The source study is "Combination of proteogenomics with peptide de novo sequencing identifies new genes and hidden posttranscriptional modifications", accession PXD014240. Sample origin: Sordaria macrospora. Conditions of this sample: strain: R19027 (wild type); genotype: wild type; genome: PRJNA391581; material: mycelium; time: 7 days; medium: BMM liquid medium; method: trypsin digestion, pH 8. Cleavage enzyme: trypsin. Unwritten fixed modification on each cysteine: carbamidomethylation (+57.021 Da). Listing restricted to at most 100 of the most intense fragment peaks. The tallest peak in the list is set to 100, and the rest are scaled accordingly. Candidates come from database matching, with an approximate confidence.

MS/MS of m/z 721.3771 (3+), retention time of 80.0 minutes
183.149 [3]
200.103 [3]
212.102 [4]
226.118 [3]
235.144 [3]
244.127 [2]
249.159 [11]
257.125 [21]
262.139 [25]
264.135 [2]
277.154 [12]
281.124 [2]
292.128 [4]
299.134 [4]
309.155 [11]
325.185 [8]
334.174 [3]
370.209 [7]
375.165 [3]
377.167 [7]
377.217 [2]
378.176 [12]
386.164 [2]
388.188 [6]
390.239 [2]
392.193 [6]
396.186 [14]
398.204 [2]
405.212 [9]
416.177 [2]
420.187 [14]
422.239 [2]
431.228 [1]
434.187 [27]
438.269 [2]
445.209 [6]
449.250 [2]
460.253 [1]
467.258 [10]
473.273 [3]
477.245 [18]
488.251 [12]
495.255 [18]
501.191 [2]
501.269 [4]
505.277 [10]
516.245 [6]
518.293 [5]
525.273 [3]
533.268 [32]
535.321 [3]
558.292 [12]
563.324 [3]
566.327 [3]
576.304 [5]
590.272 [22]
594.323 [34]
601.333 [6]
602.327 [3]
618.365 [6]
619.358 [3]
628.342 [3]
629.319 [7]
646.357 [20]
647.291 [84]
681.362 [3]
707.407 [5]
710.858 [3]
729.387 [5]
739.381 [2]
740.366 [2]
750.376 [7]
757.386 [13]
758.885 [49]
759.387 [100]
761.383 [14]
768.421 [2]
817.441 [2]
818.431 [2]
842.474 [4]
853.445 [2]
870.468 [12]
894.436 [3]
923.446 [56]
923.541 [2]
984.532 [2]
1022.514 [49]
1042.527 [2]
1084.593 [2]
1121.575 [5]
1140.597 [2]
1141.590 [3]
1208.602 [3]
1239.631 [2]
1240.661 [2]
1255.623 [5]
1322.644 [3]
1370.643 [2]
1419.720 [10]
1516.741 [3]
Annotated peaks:
| m/z | ion |
|---|---|
| 262.139 | y2 +DK |
| 377.167 | y3 +D |
| 434.187 | y4 +G |
| 590.272 | y6 +GV |
| 647.291 | y7 +G |
| 923.446 | y9 +YL |
| 1022.514 | y10 +V |
| 1121.575 | y11 +V |
| 1208.602 | y12 +S |
| 1322.644 | y13 +N |
| 1419.720 | y14 +P |
| 1516.741 | y15 +P |
| 758.885 | y15 2+ |
| 257.125 | b3 +GAQ |
| 420.187 | b4 +Y |
| 533.268 | b5 +L |
| 646.357 | b6 +L |
| 1140.597 | b11 |
| 244.127 | y2-H2O |
| 416.177 | y4-H2O |
| 750.376 | y15-NH3 2+ |
| 516.245 | b5-NH3 |
| 628.342 | b6-H2O |
| 629.319 | b6-NH3 |
| 392.193 | a4 |
| 505.277 | a5 |
| 200.103 | internal-AQ |
| 212.102 | internal-PN |
| 249.159 | internal-YL-CO |
| 264.135 | internal-QY-CO |
| 277.154 | internal-YL |
| 281.124 | internal-PNS-H2O |
| 292.128 | internal-QY |
| 299.134 | internal-PNS |
| 309.155 | internal-PPN |
| 334.174 | internal-YLG |
| 390.239 | internal-YLL |
| 396.186 | internal-PPNS |
| 398.204 | internal-PNSV |
| 405.212 | internal-QYL |
| 422.239 | internal-LPPN |
| 495.255 | internal-PPNSV |
| 518.293 | internal-QYLL |
| 594.323 | internal-PPNSVV |
Proposed peptide: GAQYLLPPNSVVYLGGVGDDK (high, 99%)
PTMs: none
Formula: C98H152N24O31
Error: +1.8 ppm
Taxon: Sordaria macrospora